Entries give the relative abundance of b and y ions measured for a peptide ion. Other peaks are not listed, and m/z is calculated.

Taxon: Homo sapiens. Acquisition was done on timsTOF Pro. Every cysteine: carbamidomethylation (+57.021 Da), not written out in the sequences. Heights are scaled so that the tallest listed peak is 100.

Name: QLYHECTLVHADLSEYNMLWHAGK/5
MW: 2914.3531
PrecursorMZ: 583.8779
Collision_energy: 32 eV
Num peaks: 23
275.17 60 y3
336.16 33 b5++
356.20 30 y6++
405.21 36 b3
412.23 9 y4
523.24 30 b8++
542.27 34 b4
598.31 100 y5
641.31 19 b10++
668.31 18 y11++
671.31 30 b5
711.39 30 y6
734.34 25 b12++
782.37 48 y13++
817.89 45 y14++
834.40 23 b14++
842.43 38 y7
956.48 38 y8
992.49 31 y17++
1037.47 7 b17++
1045.48 28 b8
1144.55 7 b9
1335.61 34 y11

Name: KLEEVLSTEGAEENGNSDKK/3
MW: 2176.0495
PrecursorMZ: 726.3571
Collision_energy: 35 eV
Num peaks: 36
275.21 34 y2
356.72 44 b6++
381.69 47 y7++
477.27 43 y4
500.27 39 b4
510.73 76 y9++
543.79 45 b10++
546.25 71 y10++
574.76 43 y11++
579.31 55 b11++
591.31 52 y5
599.34 64 b5
639.28 52 y12++
648.33 48 y6
689.81 55 y13++
712.42 33 b6
733.32 54 y14++
762.37 33 y7
793.88 41 b15++
799.46 44 b7
839.40 76 y16++
891.42 68 y8
894.42 10 b17++
900.50 57 b8
903.92 49 y17++
968.44 100 y18++
1020.46 46 y9
1024.98 12 y19++
1029.55 25 b9
1086.57 70 b10
1091.50 47 y10
1148.52 61 y11
1157.60 42 b11
1277.56 27 y12
1286.65 10 b12
1465.64 25 y14

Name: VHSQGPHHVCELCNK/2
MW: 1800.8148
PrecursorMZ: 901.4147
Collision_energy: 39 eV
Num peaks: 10
237.13 57 b2
421.19 100 y3
452.23 100 b4
509.25 28 b5
534.27 55 y4
743.36 21 b7
823.34 23 y6
979.49 45 b9
1059.47 23 y8
1565.69 43 y13

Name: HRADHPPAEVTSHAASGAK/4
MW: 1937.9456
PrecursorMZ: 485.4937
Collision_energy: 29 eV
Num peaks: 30
240.62 4 b4++
275.17 17 y3
294.17 8 b2
309.15 17 b5++
321.17 17 y7++
357.68 25 b6++
362.20 26 y4
406.20 22 b7++
415.21 44 y9++
433.24 18 y5
441.72 47 b8++
480.23 100 b4
504.28 49 y6
506.24 74 b9++
529.27 14 y11++
555.78 45 b10++
564.79 18 y12++
613.31 39 y13++
617.29 72 b5
641.34 9 y7
649.82 17 b12++
661.84 18 y14++
714.34 18 b6
728.37 11 y8
811.40 8 b7
829.42 8 y9
882.43 4 b8
928.48 23 y10
1011.48 4 b9
1057.53 4 y11

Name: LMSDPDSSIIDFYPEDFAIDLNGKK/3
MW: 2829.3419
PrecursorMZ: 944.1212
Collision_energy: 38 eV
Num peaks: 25
245.13 74 b2
332.16 13 b3
429.76 70 y8++
446.27 24 y4
447.19 99 b4
503.29 25 y9++
559.36 34 y5
673.85 100 y12++
674.38 11 y6
746.30 39 b7
755.38 83 y13++
787.47 26 y7
833.33 39 b8
858.50 11 y8
886.43 37 y15++
942.97 64 y16++
946.42 51 b9
1005.57 26 y9
1043.03 46 y18++
1059.50 33 b10
1086.55 36 y19++
1192.59 46 y21++
1250.10 57 y22++
1293.62 24 y23++
1346.70 12 y12

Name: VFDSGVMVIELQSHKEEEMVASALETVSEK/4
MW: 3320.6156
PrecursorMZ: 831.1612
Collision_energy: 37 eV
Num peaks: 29
362.17 69 b3
363.19 100 y3
438.74 65 y8++
462.26 100 y4
482.25 86 y9++
506.22 35 b5
563.30 46 y5
567.31 50 y11++
605.29 67 b6
692.35 88 y6
736.33 40 b7
771.88 67 b14++
805.43 73 y7
835.40 69 b8
876.47 43 y8
900.45 49 b16++
948.49 66 b9
958.97 56 y17++
963.50 35 y9
1029.50 54 b18++
1034.54 14 y10
1095.02 46 b19++
1144.55 34 b20++
1180.07 56 b21++
1187.58 12 y21++
1190.61 38 b11
1244.12 39 y22++
1293.65 89 y23++
1359.17 31 y24++

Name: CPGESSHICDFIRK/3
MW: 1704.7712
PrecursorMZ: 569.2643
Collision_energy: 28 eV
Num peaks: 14
303.21 73 y2
378.14 65 b7++
416.30 47 y3
444.15 35 b4
563.37 44 y4
588.30 21 y9++
631.82 100 y10++
678.39 16 y5
696.34 71 y11++
724.85 16 y12++
755.28 18 b7
773.38 60 y13++
838.42 42 y6
951.51 16 y7

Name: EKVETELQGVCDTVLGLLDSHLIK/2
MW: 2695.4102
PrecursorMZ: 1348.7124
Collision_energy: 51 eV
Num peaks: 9
510.34 100 y4
587.30 69 b5
597.37 83 y5
712.40 37 y6
716.35 78 b6
829.43 19 b7
957.49 46 b8
995.59 64 y9
1113.58 39 b10

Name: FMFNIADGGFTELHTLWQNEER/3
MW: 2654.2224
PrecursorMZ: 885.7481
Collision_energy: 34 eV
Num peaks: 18
279.12 43 b2
426.18 18 b3
540.23 8 b4
547.25 42 y4
606.79 21 y9++
653.31 22 b5
663.33 32 y10++
675.31 42 y5
724.35 18 b6
861.38 9 y6
880.42 20 y14++
908.93 8 y15++
966.45 42 y16++
974.47 55 y7
1001.97 100 y17++
1058.51 49 y18++
1115.53 53 y19++
1189.06 43 y20++

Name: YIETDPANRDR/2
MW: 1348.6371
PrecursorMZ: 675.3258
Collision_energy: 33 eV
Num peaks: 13
277.15 62 b2
290.15 34 y2
406.20 43 b3
446.25 71 y3
507.24 63 b4
560.29 33 y4
622.27 66 b5
631.33 46 y5
728.38 100 y6
843.41 17 y7
944.45 14 y8
1073.50 50 y9
1175.53 13 b10